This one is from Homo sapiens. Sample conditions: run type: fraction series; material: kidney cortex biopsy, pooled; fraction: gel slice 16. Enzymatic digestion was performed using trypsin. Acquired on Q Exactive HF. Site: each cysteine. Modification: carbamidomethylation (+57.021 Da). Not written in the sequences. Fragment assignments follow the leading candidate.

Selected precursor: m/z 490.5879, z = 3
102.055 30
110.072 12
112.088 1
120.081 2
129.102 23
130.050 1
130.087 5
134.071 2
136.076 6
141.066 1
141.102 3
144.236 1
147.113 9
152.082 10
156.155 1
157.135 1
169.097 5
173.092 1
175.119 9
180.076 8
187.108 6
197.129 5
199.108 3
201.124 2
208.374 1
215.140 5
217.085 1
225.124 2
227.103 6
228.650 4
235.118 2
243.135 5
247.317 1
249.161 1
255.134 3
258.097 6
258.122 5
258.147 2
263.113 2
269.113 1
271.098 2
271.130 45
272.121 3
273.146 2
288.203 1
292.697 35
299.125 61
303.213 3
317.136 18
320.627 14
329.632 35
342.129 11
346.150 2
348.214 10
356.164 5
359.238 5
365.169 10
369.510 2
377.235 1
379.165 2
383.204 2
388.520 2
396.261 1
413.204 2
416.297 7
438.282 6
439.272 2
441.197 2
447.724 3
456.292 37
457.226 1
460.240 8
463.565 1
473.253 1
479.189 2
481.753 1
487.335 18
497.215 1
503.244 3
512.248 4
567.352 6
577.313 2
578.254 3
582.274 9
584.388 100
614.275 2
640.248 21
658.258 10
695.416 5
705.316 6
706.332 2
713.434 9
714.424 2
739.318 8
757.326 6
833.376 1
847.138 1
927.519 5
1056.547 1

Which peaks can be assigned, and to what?
147.113 = y1+ +K, 303.213 = y2+ +R, 416.297 = y3+ +L, 487.335 = y4+ +A, 584.388 = y5+ +P, 292.697 = y5++, 713.434 = y6+ +E, 927.519 = y8+ +DV, 577.313 = y10++ +PE, 180.076 = b1+ +(ac)-H, 317.136 = b2+ +H, 272.121 = b4++ +PE, 658.258 = b5+ +D, 329.632 = b5++, 757.326 = b6+ +V, 379.165 = b6++, 129.102 = y1-H2O+, 130.087 = y1-NH3+, 695.416 = y6-H2O+, 348.214 = y6-H2O++, 299.125 = b2-H2O+, 263.113 = b4-H2O++, 640.248 = b5-H2O+, 320.627 = b5-H2O++, 739.318 = b6-H2O+, 152.082 = a1+, 141.102 = int PA-CO, 169.097 = int PA, 199.108 = int PE-CO, 227.103 = int PE, 235.118 = int HP, 342.129 = int PED, 438.282 = int PALR, 441.197 = int PEDV, 479.189 = int HPED, 102.055 = immonium E, 110.072 = immonium H, 112.088 = immonium R-NH3

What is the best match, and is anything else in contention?
(ac)-HHPEDVEPALRK
Estimated confidence: 0.90

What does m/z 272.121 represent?
m/z 272.121 is labelled b4++, which refers to the first 4 residues (HHPE), charge 2+.

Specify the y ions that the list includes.
y1, y2, y3, y4, y5, y6, y8 and y10.